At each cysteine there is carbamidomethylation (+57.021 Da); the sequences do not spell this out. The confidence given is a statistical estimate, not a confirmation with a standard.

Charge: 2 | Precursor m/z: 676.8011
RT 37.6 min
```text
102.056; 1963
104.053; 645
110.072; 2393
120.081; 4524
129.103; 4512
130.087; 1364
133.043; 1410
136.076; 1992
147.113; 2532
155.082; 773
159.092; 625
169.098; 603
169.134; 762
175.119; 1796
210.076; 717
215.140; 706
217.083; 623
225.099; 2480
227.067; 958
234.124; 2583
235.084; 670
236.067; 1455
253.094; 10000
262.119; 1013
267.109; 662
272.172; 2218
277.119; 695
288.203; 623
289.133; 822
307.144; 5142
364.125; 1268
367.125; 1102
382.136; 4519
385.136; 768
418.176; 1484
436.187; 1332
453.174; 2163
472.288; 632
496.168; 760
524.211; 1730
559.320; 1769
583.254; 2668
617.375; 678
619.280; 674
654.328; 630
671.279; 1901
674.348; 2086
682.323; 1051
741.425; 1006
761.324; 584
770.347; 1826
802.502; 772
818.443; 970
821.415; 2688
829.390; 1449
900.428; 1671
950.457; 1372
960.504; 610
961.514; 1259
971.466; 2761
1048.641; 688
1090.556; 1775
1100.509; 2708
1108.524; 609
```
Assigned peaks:
147.113 → y1
307.144 → y2
436.187 → y3
583.254 → y4
682.323 → y5
829.390 → y6
900.428 → y7
971.466 → y8
1100.509 → y9
253.094 → b2
382.136 → b3
453.174 → b4
524.211 → b5
671.279 → b6
770.347 → b7
129.103 → y1-18
130.087 → y1-17
289.133 → y2-18
418.176 → y3-18
235.084 → b2-18
364.125 → b3-18
225.099 → a2
267.109 → HE internal
277.119 → FE internal
102.056 → Imm-E
110.072 → Imm-H
120.081 → Imm-F
133.043 → Imm-C(cam)
Peptide matches:
- DHEAAFVFECK, probability 99%
Mods: only the fixed ones
Precursor mass error: +0.7 ppm
Matched intensity: 63%
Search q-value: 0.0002
Order taken from the database: D1-H2

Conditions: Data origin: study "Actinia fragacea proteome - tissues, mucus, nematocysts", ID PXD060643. Species of origin: Actinia fragacea. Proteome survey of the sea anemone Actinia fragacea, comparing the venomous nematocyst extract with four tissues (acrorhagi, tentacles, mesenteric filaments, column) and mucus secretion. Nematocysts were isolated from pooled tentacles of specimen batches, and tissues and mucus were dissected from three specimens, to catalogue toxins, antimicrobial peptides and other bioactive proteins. Experimental condition: extract: SDT buffer protein extract, trypsin digest. Digestion: trypsin. The peptide ions were fragmented by HCD; the mass spectrometer was Q Exactive HF.